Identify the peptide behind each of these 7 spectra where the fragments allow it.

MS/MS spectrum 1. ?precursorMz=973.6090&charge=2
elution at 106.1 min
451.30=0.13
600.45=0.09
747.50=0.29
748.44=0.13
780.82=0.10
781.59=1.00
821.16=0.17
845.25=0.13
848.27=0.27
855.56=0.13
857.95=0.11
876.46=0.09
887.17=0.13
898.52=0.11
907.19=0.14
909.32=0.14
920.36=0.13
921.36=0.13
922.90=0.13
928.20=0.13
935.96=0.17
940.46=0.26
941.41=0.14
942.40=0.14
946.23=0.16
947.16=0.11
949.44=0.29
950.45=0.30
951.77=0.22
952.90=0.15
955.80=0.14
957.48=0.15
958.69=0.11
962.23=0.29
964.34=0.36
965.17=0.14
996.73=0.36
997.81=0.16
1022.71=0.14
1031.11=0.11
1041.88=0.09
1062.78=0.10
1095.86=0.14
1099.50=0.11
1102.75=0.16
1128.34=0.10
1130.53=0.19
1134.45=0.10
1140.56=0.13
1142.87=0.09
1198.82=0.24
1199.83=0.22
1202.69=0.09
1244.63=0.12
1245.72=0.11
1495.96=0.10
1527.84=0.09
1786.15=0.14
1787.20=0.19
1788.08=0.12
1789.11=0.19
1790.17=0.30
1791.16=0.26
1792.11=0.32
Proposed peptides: {"[+304.2071]-LLTDSDLK[+304.2071]K[+304.2071] as its M+1 isotope": 0.60}
Interpreted peaks: y3 996.73; precursor-H2O 2+ 964.34; b6 949.44; b4 747.50; y5 1198.82; y5 isotope 1199.83; y3 isotope 997.81; y1 451.30; b4 isotope 748.44; b7 1062.78; y8 1527.84

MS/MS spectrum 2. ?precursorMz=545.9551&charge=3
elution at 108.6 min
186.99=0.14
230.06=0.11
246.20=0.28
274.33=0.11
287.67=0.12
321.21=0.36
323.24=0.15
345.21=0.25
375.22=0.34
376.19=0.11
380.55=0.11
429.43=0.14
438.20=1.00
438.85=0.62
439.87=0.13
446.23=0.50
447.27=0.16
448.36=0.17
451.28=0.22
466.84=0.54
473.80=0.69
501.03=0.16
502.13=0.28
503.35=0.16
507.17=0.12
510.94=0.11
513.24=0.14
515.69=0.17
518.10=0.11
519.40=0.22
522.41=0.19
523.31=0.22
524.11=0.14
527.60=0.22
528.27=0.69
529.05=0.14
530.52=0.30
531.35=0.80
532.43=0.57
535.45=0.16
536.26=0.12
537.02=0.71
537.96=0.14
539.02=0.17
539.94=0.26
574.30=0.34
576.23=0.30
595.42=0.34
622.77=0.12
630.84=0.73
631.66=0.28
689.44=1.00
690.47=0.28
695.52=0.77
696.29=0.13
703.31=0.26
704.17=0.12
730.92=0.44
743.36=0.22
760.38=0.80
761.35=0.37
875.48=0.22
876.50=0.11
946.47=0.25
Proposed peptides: {"[+304.2071]-AAELWGEQAEAR as its M+1 isotope": 0.99}
Interpreted peaks: b4 689.44; b7 2+ 531.35; y7 760.38; b10 2+ 695.52; y8 2+ 473.80; b6 2+ 466.84; y4 446.23; b11 2+ 730.92; y7 isotope 761.35; y3 375.22; y5 574.30; y9 2+ 530.52; b4 isotope 690.47; y2 246.20; precursor-H2O 3+ 539.94; y6 703.31; y8 946.47; b5 875.48; y7-NH3 743.36; y5 2+ 287.67; y6 isotope 704.17; b5 isotope 876.50

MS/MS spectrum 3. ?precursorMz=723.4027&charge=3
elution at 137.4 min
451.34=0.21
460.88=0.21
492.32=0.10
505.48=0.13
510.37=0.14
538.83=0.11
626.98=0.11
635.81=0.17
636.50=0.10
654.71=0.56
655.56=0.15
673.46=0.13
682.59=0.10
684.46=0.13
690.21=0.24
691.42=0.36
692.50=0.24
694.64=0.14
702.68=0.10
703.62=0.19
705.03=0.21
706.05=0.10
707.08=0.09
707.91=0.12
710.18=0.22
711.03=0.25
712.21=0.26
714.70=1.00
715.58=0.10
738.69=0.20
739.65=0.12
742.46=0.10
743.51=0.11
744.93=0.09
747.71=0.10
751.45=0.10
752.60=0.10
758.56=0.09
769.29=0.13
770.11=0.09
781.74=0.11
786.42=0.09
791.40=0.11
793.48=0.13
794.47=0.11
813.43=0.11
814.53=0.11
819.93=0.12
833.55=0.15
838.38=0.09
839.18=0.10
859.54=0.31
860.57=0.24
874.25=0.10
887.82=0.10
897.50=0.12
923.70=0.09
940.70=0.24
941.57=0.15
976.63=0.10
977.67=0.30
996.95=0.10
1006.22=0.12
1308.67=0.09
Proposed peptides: {"[+304.2071]-SVSIPAPAYYAHLVAFR as its M+2 isotope": 0.99}
Interpreted peaks: y11 2+ 654.71; b4 691.42; b6 859.54; y12 2+ 690.21; y13 2+ 738.69; b4-H2O 673.46; b12 2+ 781.74; y7 813.43; y8 976.63; y6 742.46; y4 492.32; b14 2+ or y16 2+ 887.82; y15 2+ or b13 2+ 838.38

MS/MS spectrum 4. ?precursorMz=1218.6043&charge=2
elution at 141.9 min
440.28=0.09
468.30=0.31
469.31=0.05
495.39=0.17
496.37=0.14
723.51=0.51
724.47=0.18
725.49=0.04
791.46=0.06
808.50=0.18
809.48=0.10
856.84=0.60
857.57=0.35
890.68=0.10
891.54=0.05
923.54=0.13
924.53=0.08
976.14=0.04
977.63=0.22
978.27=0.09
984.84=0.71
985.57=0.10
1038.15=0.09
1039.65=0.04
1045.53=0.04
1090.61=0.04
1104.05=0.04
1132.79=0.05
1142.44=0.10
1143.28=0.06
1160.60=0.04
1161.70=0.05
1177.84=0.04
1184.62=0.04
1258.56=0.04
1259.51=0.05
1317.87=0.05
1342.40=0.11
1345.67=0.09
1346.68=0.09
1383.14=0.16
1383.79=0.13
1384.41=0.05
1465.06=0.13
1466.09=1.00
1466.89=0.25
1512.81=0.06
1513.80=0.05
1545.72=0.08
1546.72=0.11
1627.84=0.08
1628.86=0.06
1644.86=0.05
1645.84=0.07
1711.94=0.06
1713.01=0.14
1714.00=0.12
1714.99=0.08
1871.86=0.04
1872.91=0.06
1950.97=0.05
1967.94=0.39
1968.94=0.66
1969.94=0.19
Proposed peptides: {"[+304.2071]-YPPEVSISGYDDNWYLGR as its M+1 isotope": 0.90, "[+304.2071]-YPPEVSISGYDDN[+0.9840]WYLGR": 0.05}
Either deamidation, or the instrument picked a heavier isotope.
Interpreted peaks, taking the likeliest candidate: y17 2+ 984.84; y17 1967.94; b1 468.30; b6 977.63; y6 808.50; y7 923.54; y6 isotope 809.48; b5 890.68; a1 440.28; y11 isotope 1346.68; y11 1345.67; y13 1545.72; y7 isotope 924.53; b11 1512.81; b1 isotope 469.31; y17-NH3 1950.97; b5 isotope 891.54; b11 isotope 1513.80; y14 1644.86; b7 1090.61; y10 1258.56; b8 1177.84; y9-NH3 1184.62

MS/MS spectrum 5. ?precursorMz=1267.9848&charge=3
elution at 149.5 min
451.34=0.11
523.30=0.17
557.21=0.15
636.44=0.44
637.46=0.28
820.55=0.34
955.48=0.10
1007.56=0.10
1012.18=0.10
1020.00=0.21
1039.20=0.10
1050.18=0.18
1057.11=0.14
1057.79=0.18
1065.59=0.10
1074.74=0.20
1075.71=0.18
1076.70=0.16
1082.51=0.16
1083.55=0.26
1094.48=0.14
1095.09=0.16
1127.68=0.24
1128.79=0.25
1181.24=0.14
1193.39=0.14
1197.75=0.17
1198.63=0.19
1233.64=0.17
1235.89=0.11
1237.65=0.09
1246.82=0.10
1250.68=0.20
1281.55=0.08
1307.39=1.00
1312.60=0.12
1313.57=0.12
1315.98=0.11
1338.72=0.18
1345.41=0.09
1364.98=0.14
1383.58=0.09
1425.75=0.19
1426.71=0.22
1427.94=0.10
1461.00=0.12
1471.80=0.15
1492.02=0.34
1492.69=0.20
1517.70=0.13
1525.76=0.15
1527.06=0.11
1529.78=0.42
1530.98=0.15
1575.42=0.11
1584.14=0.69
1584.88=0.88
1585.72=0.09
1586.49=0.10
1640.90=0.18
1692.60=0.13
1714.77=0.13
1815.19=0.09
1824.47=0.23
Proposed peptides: {"[+304.2071]-AFLPSPPLPSDMLTYTELVLDDQGQLVHMNR": 0.90}
Interpreted peaks: y28 2+ 1584.14; b3 636.44; a12 1529.78; y26 2+ 1492.02; b5 820.55; b8 1127.68; b11 1426.71; y12 1425.75; y10 1197.75; b2 523.30; y9 1082.51; y4 557.21; y11 1312.60; y11 isotope 1313.57; y9-NH3 1065.59

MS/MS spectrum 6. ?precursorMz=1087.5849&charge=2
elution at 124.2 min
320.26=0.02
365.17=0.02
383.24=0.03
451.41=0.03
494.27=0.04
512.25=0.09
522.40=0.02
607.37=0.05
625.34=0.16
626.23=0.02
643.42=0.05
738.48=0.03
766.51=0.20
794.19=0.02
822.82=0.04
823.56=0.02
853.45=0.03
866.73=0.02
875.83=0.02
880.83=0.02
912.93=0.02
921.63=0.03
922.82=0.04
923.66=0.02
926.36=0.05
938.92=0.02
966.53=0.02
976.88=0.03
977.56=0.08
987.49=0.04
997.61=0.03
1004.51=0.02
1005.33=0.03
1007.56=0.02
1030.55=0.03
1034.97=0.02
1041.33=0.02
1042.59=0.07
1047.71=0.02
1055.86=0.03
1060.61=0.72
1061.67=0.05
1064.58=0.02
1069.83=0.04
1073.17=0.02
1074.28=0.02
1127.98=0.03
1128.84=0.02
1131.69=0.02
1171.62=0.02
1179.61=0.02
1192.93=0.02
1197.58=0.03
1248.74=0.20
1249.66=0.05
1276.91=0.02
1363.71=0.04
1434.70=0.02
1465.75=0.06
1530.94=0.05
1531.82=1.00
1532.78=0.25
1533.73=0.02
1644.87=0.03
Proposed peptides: {"TVELSIPADPANLDSEAK[+304.2071]": 0.99}
Interpreted peaks: y12 1531.82; y12 isotope 1532.78; y12 2+ 766.51; y9 1248.74; b6-H2O 625.34; b5-H2O 512.25; b6 643.42; y9 isotope 1249.66; y10 1363.71; y16 2+ 987.49; y4 738.48; y13 1644.87; y5 853.45; y1 451.41; b6-H2O isotope 626.23; y6 966.53; y2 522.40

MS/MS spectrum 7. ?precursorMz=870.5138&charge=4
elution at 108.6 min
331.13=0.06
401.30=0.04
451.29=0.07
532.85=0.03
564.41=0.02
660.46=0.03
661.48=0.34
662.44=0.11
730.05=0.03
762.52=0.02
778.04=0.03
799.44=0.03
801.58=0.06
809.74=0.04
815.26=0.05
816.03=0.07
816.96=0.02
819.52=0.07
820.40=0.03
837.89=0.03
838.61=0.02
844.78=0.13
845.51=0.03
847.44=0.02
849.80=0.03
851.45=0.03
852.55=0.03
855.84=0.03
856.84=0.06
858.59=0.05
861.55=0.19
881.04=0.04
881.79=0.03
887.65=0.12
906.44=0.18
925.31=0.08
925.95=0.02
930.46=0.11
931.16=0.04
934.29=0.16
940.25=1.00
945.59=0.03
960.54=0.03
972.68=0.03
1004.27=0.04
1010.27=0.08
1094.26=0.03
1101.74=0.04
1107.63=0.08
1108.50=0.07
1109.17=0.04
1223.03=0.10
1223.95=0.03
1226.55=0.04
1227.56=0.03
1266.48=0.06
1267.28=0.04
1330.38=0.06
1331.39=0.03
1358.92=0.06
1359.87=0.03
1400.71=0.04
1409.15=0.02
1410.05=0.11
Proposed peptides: {"[+304.2071]-K[+304.2071]TPEVVQSTRPIIEGSISQGTPIK[+304.2071] as its M+1 isotope": 0.90, "[+304.2071]-K[+304.2071]TPEVVQSTRPIIEGSISQ[+0.9840]GTPIK[+304.2071]": 0.05}
Either deamidation, or the instrument picked a heavier isotope.
Interpreted peaks, taking the likeliest candidate: b21 3+ 940.25; y3 661.48; b20 3+ 906.44; b21-H2O 3+ or b21-NH3 3+ 934.29; b18 3+ 844.78; b19 3+ 887.65; y3 isotope 662.44; y6-NH3 930.46; b17 2+ 1223.03; y1 451.29; y5 819.52; b19 2+ 1330.38; y5-H2O 801.58; b20 2+ 1358.92; b14 2+ 1094.26; y5 isotope 820.40; y4 762.52; b2 838.61; y2 564.41

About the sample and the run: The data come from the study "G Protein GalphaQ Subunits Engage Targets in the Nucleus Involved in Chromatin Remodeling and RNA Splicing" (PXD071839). The sample was prepared from Homo sapiens. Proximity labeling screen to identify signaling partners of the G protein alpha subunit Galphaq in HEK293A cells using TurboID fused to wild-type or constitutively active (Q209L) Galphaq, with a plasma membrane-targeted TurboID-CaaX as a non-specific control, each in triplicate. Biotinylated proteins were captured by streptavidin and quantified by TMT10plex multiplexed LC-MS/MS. Recorded for this sample: strain: HEK293A; material: cells; extract: streptavidin pulldown of biotinylated proteins; multiplexed conditions: Galphaq(Q209L)-TurboID, Galphaq(wild type)-TurboID, TurboID-CaaX control. Cleaved with trypsin. Acquisition details: instrument Orbitrap Fusion, fragmentation CID. Low-resolution MS/MS; allow 0.5 m/z on fragment masses.